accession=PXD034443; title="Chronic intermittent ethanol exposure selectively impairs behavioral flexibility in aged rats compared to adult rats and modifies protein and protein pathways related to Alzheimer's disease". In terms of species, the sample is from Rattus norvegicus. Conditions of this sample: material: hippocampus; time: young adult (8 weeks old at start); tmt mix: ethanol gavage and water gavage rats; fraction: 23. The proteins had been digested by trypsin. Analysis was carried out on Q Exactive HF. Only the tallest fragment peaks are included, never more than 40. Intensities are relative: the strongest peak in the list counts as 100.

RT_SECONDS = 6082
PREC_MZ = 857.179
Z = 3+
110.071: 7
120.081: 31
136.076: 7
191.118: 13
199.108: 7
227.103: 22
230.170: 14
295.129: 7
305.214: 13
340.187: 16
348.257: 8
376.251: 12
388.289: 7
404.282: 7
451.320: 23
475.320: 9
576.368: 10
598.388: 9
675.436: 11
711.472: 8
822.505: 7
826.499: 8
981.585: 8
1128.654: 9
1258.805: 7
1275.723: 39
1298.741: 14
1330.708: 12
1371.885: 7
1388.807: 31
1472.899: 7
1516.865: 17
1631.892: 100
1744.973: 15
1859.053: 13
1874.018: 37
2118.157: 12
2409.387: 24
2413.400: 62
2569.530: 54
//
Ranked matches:
#1 [+304.2071]-AVTVFFNDIK[+304.2071]DIFK[+304.2071] (prob. 99%)
Modified residues: a TMTpro tag on the N-terminus, a TMTpro tag on K10 and a TMTpro tag on K14; Formula: C104[13C]21H196N20[15N]6O30; Calculated mass: 2568.5137 Da; Cleavages seen: 11 of 13; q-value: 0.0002; Source protein: Monocarboxylate transporter 2 (Slc16a7, Q63344); Residues: 45-58; Residues whose order the peaks leave open: F6-D8
Identified fragments: y1 at 451.320 | y2 at 598.388 | y3 at 711.472 | y4 at 826.499 | y5 at 1258.805 | y6 at 1371.885 | b1 at 376.251 | b2 at 475.320 | b3 at 576.368 | b4 at 675.436 | b5 at 822.505 | b11 at 1859.053 | a1 at 348.257 | precursor at 2569.530 | Imm-F at 120.081 | tag ion at 305.214